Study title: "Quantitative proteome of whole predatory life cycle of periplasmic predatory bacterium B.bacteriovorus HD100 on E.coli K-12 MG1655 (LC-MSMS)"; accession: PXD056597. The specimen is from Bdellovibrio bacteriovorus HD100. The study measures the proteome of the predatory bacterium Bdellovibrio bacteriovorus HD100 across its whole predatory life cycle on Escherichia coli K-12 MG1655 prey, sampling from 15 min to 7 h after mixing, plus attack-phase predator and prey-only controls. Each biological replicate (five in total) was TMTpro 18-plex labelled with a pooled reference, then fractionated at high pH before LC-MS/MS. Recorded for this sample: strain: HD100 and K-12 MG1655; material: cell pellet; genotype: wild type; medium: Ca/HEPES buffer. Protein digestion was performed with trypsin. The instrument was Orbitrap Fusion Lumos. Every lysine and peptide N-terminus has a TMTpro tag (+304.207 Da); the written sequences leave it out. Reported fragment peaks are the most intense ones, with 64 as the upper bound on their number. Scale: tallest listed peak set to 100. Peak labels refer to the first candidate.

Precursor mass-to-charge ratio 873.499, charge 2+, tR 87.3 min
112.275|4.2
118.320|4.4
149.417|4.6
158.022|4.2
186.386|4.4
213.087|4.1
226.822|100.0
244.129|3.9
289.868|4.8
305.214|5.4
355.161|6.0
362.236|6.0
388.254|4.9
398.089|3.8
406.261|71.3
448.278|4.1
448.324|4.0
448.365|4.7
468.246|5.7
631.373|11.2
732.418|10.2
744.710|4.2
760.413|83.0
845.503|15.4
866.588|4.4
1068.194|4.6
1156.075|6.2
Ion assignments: none
First choice: no confident match
Measured neutral mass: 1744.983 Da